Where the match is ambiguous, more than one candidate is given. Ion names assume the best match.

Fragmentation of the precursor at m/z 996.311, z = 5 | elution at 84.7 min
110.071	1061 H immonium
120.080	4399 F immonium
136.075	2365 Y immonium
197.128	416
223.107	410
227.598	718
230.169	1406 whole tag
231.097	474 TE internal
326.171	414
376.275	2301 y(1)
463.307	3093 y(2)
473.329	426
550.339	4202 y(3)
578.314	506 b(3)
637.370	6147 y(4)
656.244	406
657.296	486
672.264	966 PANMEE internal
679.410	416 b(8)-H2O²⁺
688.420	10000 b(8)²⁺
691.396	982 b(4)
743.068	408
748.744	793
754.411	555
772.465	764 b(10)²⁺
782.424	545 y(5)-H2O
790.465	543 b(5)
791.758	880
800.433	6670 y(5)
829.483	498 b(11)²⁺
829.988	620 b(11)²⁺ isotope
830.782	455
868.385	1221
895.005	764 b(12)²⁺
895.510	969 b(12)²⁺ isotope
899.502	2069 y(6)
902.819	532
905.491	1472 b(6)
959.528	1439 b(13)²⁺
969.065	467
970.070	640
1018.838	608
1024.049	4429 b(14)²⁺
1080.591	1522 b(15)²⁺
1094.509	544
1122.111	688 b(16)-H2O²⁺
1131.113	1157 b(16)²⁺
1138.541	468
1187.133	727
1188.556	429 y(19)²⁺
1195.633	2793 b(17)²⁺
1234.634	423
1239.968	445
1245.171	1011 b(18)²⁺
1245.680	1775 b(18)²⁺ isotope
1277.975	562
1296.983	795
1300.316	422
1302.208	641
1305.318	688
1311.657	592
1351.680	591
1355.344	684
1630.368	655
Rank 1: [TMT6plex]-SFNIVDIK[TMT6plex]PANMEELTEVITAAEFHPNSC[Carbamidomethyl]NTFVYSSSK[TMT6plex] (0.99)
Chemical formula: C213[13C]12H349N50[15N]3O69S2; Calculated mass: 4976.5185 Da; Bonds covered: 21 of 37; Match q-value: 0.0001; Protein: Serine/threonine-protein phosphatase 2A 55 kDa regulatory subunit B alpha isoform (Ppp2r2a, Q6P1F6); Organism: Mus musculus; Measured neutral mass: 4976.519 Da; Residues the ladder does not order: S1-N3, I7-K8, P9-A10, T20-F32

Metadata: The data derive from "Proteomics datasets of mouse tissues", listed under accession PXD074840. organism=Mus musculus. The sample: strain: C57BL/6N; sex: male and female mixed in TMT set. The enzyme used for digestion was trypsin. Spectra from Orbitrap Exploris 240, fragmentation method HCD.